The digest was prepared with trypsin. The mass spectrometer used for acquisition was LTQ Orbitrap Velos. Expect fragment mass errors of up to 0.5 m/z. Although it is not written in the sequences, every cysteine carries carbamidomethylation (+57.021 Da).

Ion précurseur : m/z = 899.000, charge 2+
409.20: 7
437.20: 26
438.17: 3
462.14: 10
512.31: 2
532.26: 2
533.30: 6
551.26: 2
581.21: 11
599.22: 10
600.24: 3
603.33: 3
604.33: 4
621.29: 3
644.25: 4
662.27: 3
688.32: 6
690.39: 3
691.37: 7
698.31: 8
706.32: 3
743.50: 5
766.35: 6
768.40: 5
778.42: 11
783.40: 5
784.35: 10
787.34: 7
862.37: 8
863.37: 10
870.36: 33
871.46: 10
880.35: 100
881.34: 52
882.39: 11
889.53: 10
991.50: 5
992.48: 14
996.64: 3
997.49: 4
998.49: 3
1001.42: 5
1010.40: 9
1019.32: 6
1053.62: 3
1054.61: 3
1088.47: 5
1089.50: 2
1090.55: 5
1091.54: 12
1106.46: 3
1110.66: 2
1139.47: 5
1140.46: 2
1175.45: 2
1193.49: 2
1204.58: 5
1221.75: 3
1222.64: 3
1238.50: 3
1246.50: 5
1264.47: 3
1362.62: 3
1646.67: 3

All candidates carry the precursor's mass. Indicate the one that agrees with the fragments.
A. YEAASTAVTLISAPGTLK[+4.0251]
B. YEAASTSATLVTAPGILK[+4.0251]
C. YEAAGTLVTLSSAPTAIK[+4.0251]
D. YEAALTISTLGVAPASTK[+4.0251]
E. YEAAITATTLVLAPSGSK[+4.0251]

YEAAGTLVTLSSAPTAIK[+4.0251], labeled C.

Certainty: 99%
Peak assignments:
m/z 437.20: y9-18^2
m/z 992.48: y10
m/z 1091.54: y11
m/z 778.42: y8
m/z 787.34: b8-18
m/z 691.37: y7
m/z 533.30: y5
m/z 688.32: b7-18
m/z 1001.42: b10-18
m/z 1204.58: y12
m/z 991.50: a10
m/z 1088.47: b11-18
m/z 1246.50: b13-18
m/z 604.33: y6
m/z 1264.47: b13
m/z 1106.46: b11
m/z 706.32: b7
m/z 1646.67: b17
m/z 1089.50: b11-18 M+1
m/z 1175.45: b12-18
m/z 1193.49: b12